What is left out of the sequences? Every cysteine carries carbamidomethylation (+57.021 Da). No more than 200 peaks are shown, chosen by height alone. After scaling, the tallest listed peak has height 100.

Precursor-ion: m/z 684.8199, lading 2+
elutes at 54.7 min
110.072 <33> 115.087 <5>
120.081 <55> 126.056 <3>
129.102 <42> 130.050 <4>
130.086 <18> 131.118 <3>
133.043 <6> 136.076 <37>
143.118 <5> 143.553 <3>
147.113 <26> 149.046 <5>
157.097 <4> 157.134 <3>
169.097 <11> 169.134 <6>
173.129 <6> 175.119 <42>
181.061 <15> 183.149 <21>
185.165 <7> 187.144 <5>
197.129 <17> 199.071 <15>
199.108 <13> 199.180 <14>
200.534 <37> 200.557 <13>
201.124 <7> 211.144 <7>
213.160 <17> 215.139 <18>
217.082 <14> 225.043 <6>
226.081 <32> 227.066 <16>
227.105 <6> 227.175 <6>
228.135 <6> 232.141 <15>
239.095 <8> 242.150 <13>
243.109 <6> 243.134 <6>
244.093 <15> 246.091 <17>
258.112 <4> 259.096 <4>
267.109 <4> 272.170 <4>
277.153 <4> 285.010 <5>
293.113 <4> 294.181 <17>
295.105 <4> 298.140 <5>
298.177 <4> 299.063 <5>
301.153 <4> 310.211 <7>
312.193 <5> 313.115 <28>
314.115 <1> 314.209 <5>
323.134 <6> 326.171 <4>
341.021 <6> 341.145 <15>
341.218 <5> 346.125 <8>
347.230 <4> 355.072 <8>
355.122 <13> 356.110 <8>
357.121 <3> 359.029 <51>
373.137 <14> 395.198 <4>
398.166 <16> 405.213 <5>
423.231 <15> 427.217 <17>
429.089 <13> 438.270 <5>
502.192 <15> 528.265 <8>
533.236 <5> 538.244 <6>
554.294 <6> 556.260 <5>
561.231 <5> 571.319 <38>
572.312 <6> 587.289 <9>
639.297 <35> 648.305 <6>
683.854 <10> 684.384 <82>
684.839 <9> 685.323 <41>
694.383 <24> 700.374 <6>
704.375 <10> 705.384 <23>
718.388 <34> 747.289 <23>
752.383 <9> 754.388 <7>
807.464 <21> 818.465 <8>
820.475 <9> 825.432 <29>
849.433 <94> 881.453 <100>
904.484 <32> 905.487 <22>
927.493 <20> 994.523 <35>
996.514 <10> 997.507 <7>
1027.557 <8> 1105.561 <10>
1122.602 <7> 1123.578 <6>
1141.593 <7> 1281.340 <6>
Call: QDEFPITDEFK
Reliability: 99%
PTMs: none
Formula: C62H89N13O22
Calculated monoisotopic mass: 1367.6245 Da
Error: +0.5 ppm
Explained intensity: 26%
Cleavages seen: 9 of 10
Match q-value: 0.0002
Neutral mass: 1367.625 Da
Stretches of unproven order: Q1-D2
Peaks accounted for: 849.43 = y7+; 120.08 = imm. F; 129.10 = y1-H2O+; 639.30 = y5+; 226.08 = b2-H2O+; 147.11 = y1+; 130.09 = y1-NH3+; 294.18 = y2+; 427.22 = internal-PITD; 227.07 = b2-NH3+; 244.09 = b2+; 423.23 = y3+; 502.19 = b4-H2O+; 373.14 = b3+; 355.12 = b3-H2O+; 996.51 = y8+; 752.38 = y6+; 356.11 = b3-NH3+; 346.13 = internal-TDE; 538.24 = y4+; 556.26 = internal-PITDE; 405.21 = y3-H2O+; 312.19 = internal-PIT; 277.15 = y2-NH3+

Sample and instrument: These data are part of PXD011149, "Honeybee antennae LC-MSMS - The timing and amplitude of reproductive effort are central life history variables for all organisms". Origin (species): Apis mellifera. Cleaved with trypsin. MS/MS acquired on Q Exactive.